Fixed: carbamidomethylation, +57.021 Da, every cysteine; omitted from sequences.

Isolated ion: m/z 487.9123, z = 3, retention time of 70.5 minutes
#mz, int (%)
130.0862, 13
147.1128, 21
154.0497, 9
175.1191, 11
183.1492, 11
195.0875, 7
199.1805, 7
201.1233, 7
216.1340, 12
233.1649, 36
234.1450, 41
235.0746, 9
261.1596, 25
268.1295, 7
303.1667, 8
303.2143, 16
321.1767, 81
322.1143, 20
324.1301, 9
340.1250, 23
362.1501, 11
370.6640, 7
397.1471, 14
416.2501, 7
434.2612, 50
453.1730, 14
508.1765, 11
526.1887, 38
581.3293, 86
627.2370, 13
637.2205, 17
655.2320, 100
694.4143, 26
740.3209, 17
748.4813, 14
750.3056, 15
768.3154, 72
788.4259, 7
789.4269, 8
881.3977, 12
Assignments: 147.1128 [y(1)+ +K], 234.1450 [y(2)+ +S], 321.1767 [y(3)+ +S], 434.2612 [y(4)+ +L], 581.3293 [y(5)+ +F], 694.4143 [y(6)+ +L], 340.1250 [b(3)+ +SDH], 397.1471 [b(4)+ +G], 526.1887 [b(5)+ +E], 655.2320 [b(6)+ +E], 768.3154 [b(7)+ +L], 881.3977 [b(8)+ +L], 130.0862 [y(1)-NH3+], 216.1340 [y(2)-H2O+], 303.1667 [y(3)-H2O+], 416.2501 [y(4)-H2O+], 322.1143 [b(3)-H2O+], 508.1765 [b(5)-H2O+], 637.2205 [b(6)-H2O+], 750.3056 [b(7)-H2O+], 627.2370 [a(6)+], 740.3209 [a(7)+], 195.0875 [int HG], 201.1233 [int LS], 233.1649 [int LF-CO], 261.1596 [int LF], 324.1301 [int HGE], 453.1730 [int HGEE]
Peptide candidates:
* SDHGEELLFLSSK (99%)
PTMs: none | Elemental formula: C64H100N16O23 | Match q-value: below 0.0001 | Protein match: glucose-6-phosphate 1-epimerase (KK1_016913, A0A151T5S8) | Position in protein: 55-67 | Protein's organism: Cajanus cajan | Neutral mass: 1460.715 Da | Order not shown by the fragments: S1-H3

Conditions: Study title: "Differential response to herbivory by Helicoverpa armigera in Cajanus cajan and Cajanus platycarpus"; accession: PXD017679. The analysed material came from Cajanus cajan. The sample: material: leaf. Proteins were subjected to digestion with trypsin. MS instrument: Q Exactive HF.